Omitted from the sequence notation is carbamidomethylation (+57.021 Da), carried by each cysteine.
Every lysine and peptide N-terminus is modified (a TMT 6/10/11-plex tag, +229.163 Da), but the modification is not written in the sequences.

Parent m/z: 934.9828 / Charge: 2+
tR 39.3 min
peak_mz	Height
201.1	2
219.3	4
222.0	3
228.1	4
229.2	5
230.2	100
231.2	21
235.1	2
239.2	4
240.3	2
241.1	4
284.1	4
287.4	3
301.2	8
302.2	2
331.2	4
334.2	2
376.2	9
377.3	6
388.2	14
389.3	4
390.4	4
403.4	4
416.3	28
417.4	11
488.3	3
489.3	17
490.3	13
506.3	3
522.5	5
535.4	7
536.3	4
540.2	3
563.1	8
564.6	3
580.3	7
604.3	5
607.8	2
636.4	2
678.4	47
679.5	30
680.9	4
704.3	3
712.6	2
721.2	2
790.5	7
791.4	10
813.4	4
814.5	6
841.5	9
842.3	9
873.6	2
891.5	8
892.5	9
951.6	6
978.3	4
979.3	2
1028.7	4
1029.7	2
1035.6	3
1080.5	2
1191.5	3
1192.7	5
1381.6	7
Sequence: WFDYHTGEDIK
Certainty: near certain, 99%
Modified residues: only the fixed ones
Calculated mass: 1867.9510 Da
Precursor mass error: +0.0 ppm
Bonds covered: 8 of 10
Protein: Sucrase-isomaltase, intestinal (Sis, F8VQM5)
Residues: 1647-1657
Stretches of unproven order: F2-D3, G7-E8
Fragment assignments: y1 (376.2) | a1 (388.2) | b1 (416.3) | y2 (489.3) | a2 (535.4) | y3 (604.3) | b3 (678.4) | y5 (790.5) | a4 (813.4) | b4 (841.5) | y6-H2O (873.6) | y6 (891.5) | b5 (978.3) | b5+i (979.3) | y7 (1028.7) | y7+i (1029.7)

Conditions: The specimen is from Mus musculus. The protein sample was treated with trypsin for digestion. Source instrument: Orbitrap Eclipse. The fragment scans are low resolution (about ±0.5 m/z).